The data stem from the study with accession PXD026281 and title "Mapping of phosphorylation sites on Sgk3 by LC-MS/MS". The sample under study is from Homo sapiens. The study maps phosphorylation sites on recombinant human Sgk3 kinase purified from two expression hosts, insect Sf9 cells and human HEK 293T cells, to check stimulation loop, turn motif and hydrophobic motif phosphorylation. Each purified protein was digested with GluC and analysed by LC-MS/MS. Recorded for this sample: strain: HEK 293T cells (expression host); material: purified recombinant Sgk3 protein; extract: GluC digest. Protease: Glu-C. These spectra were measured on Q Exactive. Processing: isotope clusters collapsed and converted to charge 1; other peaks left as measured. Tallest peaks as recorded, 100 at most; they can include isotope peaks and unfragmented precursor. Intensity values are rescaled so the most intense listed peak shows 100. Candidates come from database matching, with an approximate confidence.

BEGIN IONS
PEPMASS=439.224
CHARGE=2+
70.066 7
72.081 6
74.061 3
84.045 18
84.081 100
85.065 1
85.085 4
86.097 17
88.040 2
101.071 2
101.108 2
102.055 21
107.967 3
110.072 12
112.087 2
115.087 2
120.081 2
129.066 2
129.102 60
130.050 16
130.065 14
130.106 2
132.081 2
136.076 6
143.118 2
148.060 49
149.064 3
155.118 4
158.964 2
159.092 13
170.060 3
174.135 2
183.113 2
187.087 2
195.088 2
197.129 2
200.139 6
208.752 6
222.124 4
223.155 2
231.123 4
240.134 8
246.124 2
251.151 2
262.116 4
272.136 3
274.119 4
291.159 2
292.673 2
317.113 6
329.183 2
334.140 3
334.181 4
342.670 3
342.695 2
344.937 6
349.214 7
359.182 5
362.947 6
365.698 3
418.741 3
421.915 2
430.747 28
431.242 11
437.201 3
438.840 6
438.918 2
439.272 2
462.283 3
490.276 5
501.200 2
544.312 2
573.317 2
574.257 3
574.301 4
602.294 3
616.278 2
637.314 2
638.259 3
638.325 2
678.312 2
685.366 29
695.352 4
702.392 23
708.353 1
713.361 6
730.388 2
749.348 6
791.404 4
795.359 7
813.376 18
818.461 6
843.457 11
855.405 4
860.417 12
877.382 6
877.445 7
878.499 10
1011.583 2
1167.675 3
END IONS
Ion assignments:
y(1): 148.060
y(2): 334.140
y(5): 678.312
y(6): 749.348
b(2): 200.139
b(5): 544.312
b(6): 730.388
b(6)^2: 365.698
y(1)-H2O: 130.050
b(2)-NH3: 183.113
b(6)-NH3: 713.361
a(1): 101.108
a(6): 702.392
prec: 877.445
imm. E-H2O: 84.045
imm. K-NH3: 84.081
imm. E: 102.055
imm. W: 159.092
imm. K-NH3 iso1: 85.085
y(1) iso1: 149.064
Peptide matches:
1. KAKESWE (confidence 0.95)
Formula: C39H60N10O13; Monoisotopic mass: 876.4341 Da; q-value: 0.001; Precursor neutral mass: 876.433 Da; Order taken from the database: K3-S5